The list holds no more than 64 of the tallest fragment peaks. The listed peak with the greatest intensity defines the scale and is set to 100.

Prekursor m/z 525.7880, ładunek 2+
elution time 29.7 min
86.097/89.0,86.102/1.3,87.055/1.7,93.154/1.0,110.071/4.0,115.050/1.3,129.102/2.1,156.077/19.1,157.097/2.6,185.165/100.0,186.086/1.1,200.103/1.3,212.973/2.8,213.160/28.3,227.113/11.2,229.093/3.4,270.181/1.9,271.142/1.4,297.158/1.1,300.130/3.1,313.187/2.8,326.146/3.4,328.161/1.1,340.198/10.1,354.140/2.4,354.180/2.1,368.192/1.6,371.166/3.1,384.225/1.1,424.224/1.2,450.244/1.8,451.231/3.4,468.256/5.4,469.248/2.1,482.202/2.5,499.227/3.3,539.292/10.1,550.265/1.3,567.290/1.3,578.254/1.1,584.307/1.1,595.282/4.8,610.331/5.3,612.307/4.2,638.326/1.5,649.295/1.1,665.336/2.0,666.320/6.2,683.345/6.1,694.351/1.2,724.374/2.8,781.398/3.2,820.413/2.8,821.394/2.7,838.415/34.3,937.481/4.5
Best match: IVGGNAAQLAH [very strong, 99%]
Molecular formula: C45H75N15O14
Calculated monoisotopic mass: 1049.5618 Da
Bonds covered: 10 of 10
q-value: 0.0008
Protein: Glycerol-3-phosphate dehydrogenase [NAD(+)], cytoplasmic (GPD1, Q5EA88)
Taxon: Bos taurus
Measured neutral mass: 1049.561 Da
Residues whose order the peaks leave open: none
Interpreted peaks:
156.077,y1
227.113,y2
340.198,y3
468.256,y4
539.292,y5
610.331,y6
724.374,y7
781.398,y8
838.415,y9
937.481,y10
469.248,y10^2
213.160,b2
270.181,b3
450.244,y4-18
451.231,y4-17
297.158,y6-17^2
354.180,y7-17^2
821.394,y9-17
694.351,b8-17
185.165,a2
115.050,internal GG
129.102,internal VG-28
157.097,internal VG
186.086,internal NA
200.103,internal AQ
229.093,internal GGN
271.142,internal AAQ
300.130,internal GGNA
313.187,internal AQL
328.161,internal VGGN
384.225,internal AAQL
86.097,imm(L/I)
87.055,imm(N)
110.071,imm(H)

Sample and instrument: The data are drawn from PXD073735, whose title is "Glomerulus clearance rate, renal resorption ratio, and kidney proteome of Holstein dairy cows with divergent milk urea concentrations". Sampled organism(s): Bos taurus. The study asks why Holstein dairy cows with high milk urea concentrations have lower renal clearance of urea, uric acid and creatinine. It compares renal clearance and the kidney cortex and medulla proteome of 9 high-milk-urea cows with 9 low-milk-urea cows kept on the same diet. Conditions of this sample: strain: German Holstein; material: kidney cortex and medulla; medium: total mixed ration, 15% crude protein. Protein digestion was performed with trypsin. Data acquired on Q Exactive HF.